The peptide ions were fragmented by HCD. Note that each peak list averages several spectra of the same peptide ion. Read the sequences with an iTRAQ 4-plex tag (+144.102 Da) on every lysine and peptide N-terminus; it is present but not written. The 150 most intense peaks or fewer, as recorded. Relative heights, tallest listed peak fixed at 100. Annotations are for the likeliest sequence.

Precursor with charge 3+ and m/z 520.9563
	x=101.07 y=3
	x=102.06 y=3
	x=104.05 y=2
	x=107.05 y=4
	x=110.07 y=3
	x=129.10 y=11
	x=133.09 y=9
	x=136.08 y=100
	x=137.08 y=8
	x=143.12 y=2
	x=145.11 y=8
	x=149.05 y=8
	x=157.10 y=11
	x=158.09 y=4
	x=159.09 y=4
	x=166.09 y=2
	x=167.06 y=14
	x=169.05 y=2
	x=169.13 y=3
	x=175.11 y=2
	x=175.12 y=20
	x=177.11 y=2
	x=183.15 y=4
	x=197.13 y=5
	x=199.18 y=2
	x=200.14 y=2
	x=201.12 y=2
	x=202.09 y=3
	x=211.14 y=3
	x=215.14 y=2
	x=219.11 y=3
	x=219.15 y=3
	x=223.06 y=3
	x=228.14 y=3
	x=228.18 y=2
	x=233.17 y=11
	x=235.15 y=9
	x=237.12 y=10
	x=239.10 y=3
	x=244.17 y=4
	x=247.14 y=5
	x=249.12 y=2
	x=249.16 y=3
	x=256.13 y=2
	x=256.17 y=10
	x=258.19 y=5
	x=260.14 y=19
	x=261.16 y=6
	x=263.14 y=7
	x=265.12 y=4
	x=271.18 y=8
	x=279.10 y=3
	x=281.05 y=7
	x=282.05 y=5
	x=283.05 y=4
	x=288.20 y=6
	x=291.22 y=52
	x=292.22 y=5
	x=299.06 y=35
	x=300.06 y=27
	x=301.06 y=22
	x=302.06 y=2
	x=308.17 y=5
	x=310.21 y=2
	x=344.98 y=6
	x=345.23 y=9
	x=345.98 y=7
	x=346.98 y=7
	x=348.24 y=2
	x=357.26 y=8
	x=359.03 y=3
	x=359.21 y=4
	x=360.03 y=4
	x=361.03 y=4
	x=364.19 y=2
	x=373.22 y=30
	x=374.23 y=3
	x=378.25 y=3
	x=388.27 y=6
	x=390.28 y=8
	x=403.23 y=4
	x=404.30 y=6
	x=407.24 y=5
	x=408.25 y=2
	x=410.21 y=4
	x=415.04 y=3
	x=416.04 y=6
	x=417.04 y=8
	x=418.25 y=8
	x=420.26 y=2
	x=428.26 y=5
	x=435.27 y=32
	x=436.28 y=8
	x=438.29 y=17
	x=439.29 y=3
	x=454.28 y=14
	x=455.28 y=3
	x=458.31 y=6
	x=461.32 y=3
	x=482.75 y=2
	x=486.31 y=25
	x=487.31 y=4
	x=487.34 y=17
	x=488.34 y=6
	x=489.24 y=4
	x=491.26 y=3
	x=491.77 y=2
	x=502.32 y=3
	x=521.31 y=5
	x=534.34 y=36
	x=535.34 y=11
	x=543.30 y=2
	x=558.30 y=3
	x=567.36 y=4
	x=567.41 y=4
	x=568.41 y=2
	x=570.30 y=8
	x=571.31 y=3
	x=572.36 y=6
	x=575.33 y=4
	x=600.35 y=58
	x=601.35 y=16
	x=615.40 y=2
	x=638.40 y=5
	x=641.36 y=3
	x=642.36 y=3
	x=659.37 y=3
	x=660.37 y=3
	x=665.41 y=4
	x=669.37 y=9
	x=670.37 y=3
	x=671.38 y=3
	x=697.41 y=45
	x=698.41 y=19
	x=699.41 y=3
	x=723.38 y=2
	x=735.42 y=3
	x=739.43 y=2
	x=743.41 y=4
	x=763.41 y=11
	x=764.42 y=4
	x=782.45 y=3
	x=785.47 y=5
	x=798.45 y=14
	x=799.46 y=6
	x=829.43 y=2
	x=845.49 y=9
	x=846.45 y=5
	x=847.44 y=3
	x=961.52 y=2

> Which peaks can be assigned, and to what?
175.12: y1, 288.20: y2, 435.27: y3, 534.34: y4, 697.41: y5, 798.45: y6, 961.52: y7, 260.14: b1, 373.22: b2, 486.31: b3, 600.35: b4, 763.41: b5, 158.09: y1-NH3, 271.18: y2-NH3, 418.25: y3-NH3, 846.45: b6-H2O, 847.44: b6-NH3, 345.23: a2, 458.31: a3, 572.36: a4, 735.42: a5, 200.14: int. LN-CO, 219.15: int. VF-CO, 228.14: int. LN, 233.17: int. FI-CO, 235.15: int. YV-CO, 237.12: int. YT-CO, 247.14: int. VF, 261.16: int. FI, 263.14: int. YV, 265.12: int. YT, 364.19: int. TYV, 410.21: int. YVF, 136.08: immonium Y, 145.11: intact tag, 137.08: immonium Y iso1, 374.23: b2 iso1, 436.28: y3 iso1, 487.31: b3 iso1, 535.34: y4 iso1, 601.35: b4 iso1, 698.41: y5 iso1, 699.41: y5 iso2, 764.42: b5 iso1, 799.46: y6 iso1

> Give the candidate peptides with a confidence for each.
{"DILNYTYVFIR": "99%"}

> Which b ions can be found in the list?
b1, b2, b3, b4 and b5.

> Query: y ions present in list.
y1, y2, y3, y4, y5, y6 and y7.